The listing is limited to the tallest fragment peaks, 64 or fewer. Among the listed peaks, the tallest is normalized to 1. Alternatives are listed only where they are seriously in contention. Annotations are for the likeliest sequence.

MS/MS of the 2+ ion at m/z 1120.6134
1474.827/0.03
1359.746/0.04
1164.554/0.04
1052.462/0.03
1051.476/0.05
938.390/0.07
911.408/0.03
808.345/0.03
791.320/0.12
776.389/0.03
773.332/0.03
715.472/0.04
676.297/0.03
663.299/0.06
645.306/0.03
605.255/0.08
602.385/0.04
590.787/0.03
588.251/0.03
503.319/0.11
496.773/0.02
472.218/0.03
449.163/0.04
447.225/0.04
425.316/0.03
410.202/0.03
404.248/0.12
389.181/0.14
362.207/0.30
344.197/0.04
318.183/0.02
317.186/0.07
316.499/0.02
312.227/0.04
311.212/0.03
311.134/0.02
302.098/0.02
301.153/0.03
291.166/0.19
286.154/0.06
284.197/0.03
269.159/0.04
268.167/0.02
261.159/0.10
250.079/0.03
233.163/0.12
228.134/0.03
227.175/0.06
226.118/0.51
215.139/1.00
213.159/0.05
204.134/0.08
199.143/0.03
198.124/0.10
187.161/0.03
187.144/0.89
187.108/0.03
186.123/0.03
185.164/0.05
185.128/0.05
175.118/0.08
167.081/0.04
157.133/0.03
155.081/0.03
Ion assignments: 204.134 = y(2), 291.166 = y(3), 404.248 = y(4), 503.319 = y(5), 602.385 = y(6), 715.472 = y(7), 215.139 = b(2), 362.207 = b(3), 186.123 = y(2)-18, 187.108 = y(2)-17, 1359.746 = y(13)-18, 344.197 = b(3)-18, 187.144 = a(2), 185.164 = internal LV-28, 198.124 = internal PQ-28, 199.143 = internal VV, 213.159 = internal LV, 226.118 = internal PQ, 227.175 = internal IL, 233.163 = internal LF-28, 261.159 = internal LF, 302.098 = internal DAD, 312.227 = internal LVV, 389.181 = internal PQY, 447.225 = internal ADFI, 449.163 = internal DADF, 605.255 = internal PQYTD, 676.297 = internal PQYTDA
ID: TLFLPQYTDADFILVVLSGK (prob. 0.45); or TIFLPQYTDADFILVVLSGK (prob. 0.45)

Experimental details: Peptides were generated by digestion with trypsin. Method used for fragmentation: HCD.